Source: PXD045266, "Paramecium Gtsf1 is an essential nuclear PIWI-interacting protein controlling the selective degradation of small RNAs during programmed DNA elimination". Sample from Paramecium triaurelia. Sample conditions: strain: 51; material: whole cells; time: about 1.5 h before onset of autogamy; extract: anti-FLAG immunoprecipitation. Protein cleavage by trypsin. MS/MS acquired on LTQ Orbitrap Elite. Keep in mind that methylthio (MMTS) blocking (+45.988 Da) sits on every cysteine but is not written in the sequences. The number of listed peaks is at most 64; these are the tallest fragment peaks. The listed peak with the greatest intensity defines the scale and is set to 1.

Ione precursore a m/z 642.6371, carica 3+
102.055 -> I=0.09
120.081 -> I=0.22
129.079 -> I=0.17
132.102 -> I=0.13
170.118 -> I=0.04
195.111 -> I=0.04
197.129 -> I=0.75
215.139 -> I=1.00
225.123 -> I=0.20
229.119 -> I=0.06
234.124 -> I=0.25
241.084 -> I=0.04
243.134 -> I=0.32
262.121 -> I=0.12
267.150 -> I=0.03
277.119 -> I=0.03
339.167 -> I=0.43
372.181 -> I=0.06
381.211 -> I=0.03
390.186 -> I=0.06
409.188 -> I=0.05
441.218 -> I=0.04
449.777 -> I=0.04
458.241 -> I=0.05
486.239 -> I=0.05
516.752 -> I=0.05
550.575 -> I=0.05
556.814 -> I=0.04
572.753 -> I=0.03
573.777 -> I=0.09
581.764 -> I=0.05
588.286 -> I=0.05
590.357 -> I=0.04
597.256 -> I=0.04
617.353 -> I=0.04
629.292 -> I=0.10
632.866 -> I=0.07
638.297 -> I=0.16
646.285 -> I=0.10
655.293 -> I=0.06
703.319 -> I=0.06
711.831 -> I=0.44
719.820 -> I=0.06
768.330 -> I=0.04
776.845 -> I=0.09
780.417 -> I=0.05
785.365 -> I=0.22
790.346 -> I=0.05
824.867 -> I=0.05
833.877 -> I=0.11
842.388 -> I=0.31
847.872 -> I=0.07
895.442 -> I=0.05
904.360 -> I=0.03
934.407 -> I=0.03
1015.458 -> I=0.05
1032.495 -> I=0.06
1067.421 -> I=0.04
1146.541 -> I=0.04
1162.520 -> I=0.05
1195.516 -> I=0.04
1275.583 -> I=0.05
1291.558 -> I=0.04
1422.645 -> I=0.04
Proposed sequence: EINFFENHDYKVEEI (0.99)
Molecular formula: C88H124N20O29
Mass error: +2.7 ppm
Intensity explained: 69%
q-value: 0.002
Order not shown by the fragments: E1-I2, K11-V12
Fragment matches:
102.055 -> I=0.09 "a(1)"
120.081 -> I=0.22 "immonium F"
129.079 -> I=0.17 "?"
132.102 -> I=0.13 "y(1)"
170.118 -> I=0.04 "?"
195.111 -> I=0.04 "?"
197.129 -> I=0.75 "?"
215.139 -> I=1.00 "a(2)"
225.123 -> I=0.20 "b(2)-H2O"
229.119 -> I=0.06 "int. VE"
234.124 -> I=0.25 "int. NF-CO"
241.084 -> I=0.04 "?"
243.134 -> I=0.32 "b(2)"
262.121 -> I=0.12 "int. NF"
267.150 -> I=0.03 "?"
277.119 -> I=0.03 "int. FE"
339.167 -> I=0.43 "b(3)-H2O"
372.181 -> I=0.06 "y(3)-H2O"
381.211 -> I=0.03 "?"
390.186 -> I=0.06 "y(3)"
409.188 -> I=0.05 "int. NFF"
441.218 -> I=0.04 "?"
449.777 -> I=0.04 "?"
458.241 -> I=0.05 "?"
486.239 -> I=0.05 "b(4)-H2O"
516.752 -> I=0.05 "y(8)^2"
550.575 -> I=0.05 "?"
556.814 -> I=0.04 "?"
572.753 -> I=0.03 "?"
573.777 -> I=0.09 "y(9)^2"
581.764 -> I=0.05 "?"
588.286 -> I=0.05 "?"
590.357 -> I=0.04 "?"
597.256 -> I=0.04 "?"
617.353 -> I=0.04 "y(5)"
629.292 -> I=0.10 "y(10)-H2O^2"
632.866 -> I=0.07 "?"
638.297 -> I=0.16 "y(10)^2"
646.285 -> I=0.10 "?"
655.293 -> I=0.06 "?"
703.319 -> I=0.06 "y(11)-NH3^2"
711.831 -> I=0.44 "y(11)^2"
719.820 -> I=0.06 "?"
768.330 -> I=0.04 "?"
776.845 -> I=0.09 "y(12)-NH3^2"
780.417 -> I=0.05 "y(6)"
785.365 -> I=0.22 "y(12)^2"
790.346 -> I=0.05 "?"
824.867 -> I=0.05 "b(13)-NH3^2"
833.877 -> I=0.11 "y(13)-NH3^2"
842.388 -> I=0.31 "y(13)^2"
847.872 -> I=0.07 "?"
895.442 -> I=0.05 "y(7)"
904.360 -> I=0.03 "?"
934.407 -> I=0.03 "?"
1015.458 -> I=0.05 "?"
1032.495 -> I=0.06 "y(8)"
1067.421 -> I=0.04 "?"
1146.541 -> I=0.04 "y(9)"
1162.520 -> I=0.05 "?"
1195.516 -> I=0.04 "?"
1275.583 -> I=0.05 "y(10)"
1291.558 -> I=0.04 "?"
1422.645 -> I=0.04 "y(11)"